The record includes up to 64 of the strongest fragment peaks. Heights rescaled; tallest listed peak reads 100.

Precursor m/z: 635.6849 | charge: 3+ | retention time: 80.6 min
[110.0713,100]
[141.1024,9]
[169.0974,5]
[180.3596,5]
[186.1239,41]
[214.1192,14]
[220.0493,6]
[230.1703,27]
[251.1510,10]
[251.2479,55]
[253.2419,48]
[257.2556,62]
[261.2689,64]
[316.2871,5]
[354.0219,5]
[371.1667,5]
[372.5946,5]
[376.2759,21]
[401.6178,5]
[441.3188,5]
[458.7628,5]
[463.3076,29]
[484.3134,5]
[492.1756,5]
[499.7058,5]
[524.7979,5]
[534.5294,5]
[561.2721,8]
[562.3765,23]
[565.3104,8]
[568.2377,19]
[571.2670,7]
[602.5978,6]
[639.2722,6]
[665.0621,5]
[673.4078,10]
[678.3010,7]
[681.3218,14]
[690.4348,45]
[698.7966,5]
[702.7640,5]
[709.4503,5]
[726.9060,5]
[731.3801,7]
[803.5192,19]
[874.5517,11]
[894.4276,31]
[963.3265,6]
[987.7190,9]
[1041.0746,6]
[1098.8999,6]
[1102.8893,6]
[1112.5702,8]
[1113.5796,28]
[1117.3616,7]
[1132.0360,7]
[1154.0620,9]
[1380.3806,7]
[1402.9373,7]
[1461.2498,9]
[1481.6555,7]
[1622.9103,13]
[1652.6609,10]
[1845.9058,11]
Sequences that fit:
1. NVLHTVDDHAIQVSK[TMT6plex] | high, 99%
Molecular formula: C80[13C]4H138N23[15N]O26
Calculated monoisotopic mass: 1904.0319 Da
Error: +0.5 ppm
Cleavages seen: 9 of 14
Protein: Transglutaminase-like domain-containing protein (MGAL_10B086807, A0A8B6H439)
Species: Mytilus galloprovincialis
Observed mass: 1904.033 Da
Labelled peaks: 110.07 immonium H; 186.12 a2; 214.12 b2; 230.17 intact tag; 376.28 y1; 463.31 y2; 562.38 y3; 565.31 b5; 673.41 y4-NH3; 690.43 y4; 803.52 y5; 874.55 y6; 894.43 b8

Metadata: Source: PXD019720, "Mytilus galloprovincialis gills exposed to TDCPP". Biological source: Mytilus galloprovincialis. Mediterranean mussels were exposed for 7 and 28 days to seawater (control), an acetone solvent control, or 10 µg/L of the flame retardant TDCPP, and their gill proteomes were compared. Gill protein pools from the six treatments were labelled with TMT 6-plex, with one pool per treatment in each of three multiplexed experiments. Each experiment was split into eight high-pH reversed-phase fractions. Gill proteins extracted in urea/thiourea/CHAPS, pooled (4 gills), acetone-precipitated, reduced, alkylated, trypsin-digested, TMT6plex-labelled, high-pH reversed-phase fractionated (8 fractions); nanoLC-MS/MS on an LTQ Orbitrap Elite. Sample conditions: run type: fraction series; material: gills; mixed conditions: control, solvent control (acetone) and TDCPP 10 µg/L at 7 and 28 days; extract: high pH reversed-phase peptide fraction; fraction: fraction 3. Protease for the digest: trypsin. MS/MS acquired on LTQ Orbitrap Elite.